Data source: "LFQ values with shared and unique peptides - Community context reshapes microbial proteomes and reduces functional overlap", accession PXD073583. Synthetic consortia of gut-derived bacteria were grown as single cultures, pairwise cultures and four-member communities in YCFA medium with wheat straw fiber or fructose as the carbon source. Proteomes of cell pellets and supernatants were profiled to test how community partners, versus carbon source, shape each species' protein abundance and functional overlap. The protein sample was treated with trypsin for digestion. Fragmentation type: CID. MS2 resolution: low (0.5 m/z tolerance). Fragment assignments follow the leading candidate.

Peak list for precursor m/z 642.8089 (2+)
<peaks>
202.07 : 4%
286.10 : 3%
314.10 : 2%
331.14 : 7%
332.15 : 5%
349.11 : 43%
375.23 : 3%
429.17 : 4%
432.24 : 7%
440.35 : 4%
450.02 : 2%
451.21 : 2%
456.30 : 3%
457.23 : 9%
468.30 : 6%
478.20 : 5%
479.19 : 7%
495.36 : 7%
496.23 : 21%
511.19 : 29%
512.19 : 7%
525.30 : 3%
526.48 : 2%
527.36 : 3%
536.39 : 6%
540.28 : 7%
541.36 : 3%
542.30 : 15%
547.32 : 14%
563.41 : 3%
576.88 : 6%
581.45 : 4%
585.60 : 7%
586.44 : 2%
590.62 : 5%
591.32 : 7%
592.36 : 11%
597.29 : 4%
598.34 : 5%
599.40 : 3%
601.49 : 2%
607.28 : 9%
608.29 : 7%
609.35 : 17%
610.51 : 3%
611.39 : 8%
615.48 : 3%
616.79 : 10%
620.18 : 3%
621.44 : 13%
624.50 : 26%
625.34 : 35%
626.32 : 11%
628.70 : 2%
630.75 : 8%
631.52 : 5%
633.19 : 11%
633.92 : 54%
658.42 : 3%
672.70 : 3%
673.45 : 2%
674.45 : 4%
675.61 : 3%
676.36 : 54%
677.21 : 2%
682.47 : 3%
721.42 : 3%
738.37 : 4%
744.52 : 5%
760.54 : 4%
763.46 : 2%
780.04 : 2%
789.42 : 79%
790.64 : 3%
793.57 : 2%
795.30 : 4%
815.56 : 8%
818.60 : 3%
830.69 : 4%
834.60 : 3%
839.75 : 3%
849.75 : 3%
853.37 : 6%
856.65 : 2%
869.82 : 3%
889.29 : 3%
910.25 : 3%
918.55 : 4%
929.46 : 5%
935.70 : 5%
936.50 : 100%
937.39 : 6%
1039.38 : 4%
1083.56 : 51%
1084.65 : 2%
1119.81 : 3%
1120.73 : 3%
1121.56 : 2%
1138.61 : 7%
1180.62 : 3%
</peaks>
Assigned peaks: 375.23 is y3; 432.24 is y4; 547.32 is y5; 676.36 is y6; 789.42 is y7; 936.50 is y8; 1083.56 is y9; 542.30 is y9++; 202.07 is b2; 349.11 is b3; 496.23 is b4; 609.35 is b5; 738.37 is b6; 853.37 is b7; 1039.38 is b9; 1138.61 is b10; 658.42 is y6-H2O; 918.55 is y8-H2O; 331.14 is b3-H2O; 478.20 is b4-H2O; 479.19 is b4-NH3; 591.32 is b5-H2O; 592.36 is b5-NH3; 721.42 is b6-NH3; 468.30 is a4; 633.92 is precursor-H2O++; 610.51 is b5 isotope; 677.21 is y6 isotope; 937.39 is y8 isotope; 1084.65 is y9 isotope
What it could be:
- NSFFIEN(deam)GEVK, probability 99%
Molecular formula: C58H85N13O20
Monoisotopic mass: 1283.6034 Da
Precursor mass error: -0.1 ppm
Share of listed intensity explained: 59%
Protein: PmbA protein (SAMN02745229_01035, A0A1M5WJE8)
Taxon: Butyrivibrio fibrisolvens
Residues whose order the peaks leave open: N1-S2